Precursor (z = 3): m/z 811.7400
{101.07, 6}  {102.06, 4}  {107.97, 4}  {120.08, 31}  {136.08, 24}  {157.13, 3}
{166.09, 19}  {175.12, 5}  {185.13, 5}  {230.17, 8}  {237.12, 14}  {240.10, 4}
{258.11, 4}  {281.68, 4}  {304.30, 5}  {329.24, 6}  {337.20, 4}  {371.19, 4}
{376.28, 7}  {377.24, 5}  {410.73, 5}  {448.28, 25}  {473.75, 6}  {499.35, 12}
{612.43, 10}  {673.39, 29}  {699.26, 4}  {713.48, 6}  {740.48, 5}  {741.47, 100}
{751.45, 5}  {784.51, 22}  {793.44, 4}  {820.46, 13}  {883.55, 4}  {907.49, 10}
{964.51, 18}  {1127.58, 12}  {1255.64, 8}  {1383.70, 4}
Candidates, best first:
#1 (tmt)-FAPQFSGYQQQDSQELLAF, 0.99
Modified residues: a TMT 6/10/11-plex tag on the N-terminus
Molecular formula: C109[13C]4H162N25[15N]O34
Monoisotopic mass: 2432.1851 Da
Backbone bonds with an ion: 11 of 18
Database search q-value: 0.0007
Peptide ends: one end was not made by the enzyme
Residues the ladder does not order: P3-Q4, Q11-L17
Ions assigned: 166.09 y(1) | 237.12 y(2) | 377.24 b(1) | 448.28 b(2) | 673.39 b(4) | 820.46 b(5) | 907.49 b(6) | 964.51 b(7) | 1127.58 b(8) | 1255.64 b(9) | 1383.70 b(10) | 157.13 internal LA-CO | 185.13 internal LA | 240.10 internal QE-H2O | 258.11 internal QE | 371.19 internal QEL | 101.07 Imm-Q | 102.06 Imm-E | 120.08 Imm-F | 136.08 Imm-Y | 230.17 whole tag

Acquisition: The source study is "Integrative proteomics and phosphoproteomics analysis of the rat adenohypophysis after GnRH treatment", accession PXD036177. Organism of origin: Rattus norvegicus. Sample conditions: material: adenohypophysis; multiplexed conditions: negative control and GnRH (gonadorelin) treated. Cleaved with trypsin. Note that the data were acquired on Q Exactive HF with HCD fragmentation.